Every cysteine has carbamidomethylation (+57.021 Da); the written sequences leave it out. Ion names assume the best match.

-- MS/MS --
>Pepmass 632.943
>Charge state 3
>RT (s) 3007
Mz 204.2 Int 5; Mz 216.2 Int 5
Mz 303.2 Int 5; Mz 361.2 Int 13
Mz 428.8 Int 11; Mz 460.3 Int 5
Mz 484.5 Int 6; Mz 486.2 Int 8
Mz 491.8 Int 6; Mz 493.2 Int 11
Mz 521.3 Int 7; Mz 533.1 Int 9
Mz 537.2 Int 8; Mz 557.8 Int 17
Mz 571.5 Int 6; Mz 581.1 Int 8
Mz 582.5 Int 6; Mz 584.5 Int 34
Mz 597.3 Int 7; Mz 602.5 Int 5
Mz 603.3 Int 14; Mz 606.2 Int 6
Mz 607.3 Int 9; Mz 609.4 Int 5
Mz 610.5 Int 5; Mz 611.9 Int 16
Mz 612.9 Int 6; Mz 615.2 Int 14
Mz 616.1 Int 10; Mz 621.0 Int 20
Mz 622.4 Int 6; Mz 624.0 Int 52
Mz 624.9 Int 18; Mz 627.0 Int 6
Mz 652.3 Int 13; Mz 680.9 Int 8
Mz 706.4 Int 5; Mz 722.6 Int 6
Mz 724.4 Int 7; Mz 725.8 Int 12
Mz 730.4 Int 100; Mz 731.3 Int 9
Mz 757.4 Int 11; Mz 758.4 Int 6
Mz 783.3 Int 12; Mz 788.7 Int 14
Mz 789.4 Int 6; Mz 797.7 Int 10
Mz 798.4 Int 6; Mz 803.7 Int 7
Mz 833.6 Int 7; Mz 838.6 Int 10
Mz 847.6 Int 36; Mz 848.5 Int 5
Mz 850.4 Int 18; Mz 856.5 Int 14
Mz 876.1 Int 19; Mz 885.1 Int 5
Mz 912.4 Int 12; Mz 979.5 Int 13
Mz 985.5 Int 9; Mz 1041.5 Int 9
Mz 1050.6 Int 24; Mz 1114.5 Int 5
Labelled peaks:
  204.2 y2 +GK
  303.2 y3 +V
  537.2 y5 +SM[Oxidation]
  652.3 y6 +D
  783.3 y7 +M
  912.4 y8 +E
  1041.5 y9 +E
  521.3 y9²⁺
  757.4 b7
  856.5 b8 +V
  428.8 b8²⁺
  985.5 b9 +E
  493.2 b9²⁺
  1114.5 b10 +E
  557.8 b10²⁺
  680.9 b12²⁺ +MD
  724.4 b13²⁺ +S
  797.7 b14²⁺ +M[Oxidation]
  847.6 b15²⁺ +V
  876.1 b16²⁺ +G
  758.4 b7 M+1
Call: HGLYGDNVEEMDSM[Oxidation]VGK [confident]
Molecular formula: C78H121N21O30S2 | Backbone bonds with an ion: 10 of 16 | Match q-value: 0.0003 | Source protein: Arylsulfatase F (ARSF, P54793) | Species: Homo sapiens | Order not shown by the fragments: H1-N7

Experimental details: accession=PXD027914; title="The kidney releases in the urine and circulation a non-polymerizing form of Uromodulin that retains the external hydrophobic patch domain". Sample source (organism): Homo sapiens. The sample: method: Orbitrap Fusion Lumos, trypsin digest, CID. The proteins underwent trypsin digestion. Fragmentation = CID. Fragment masses are of low resolution, good to about 0.5 m/z.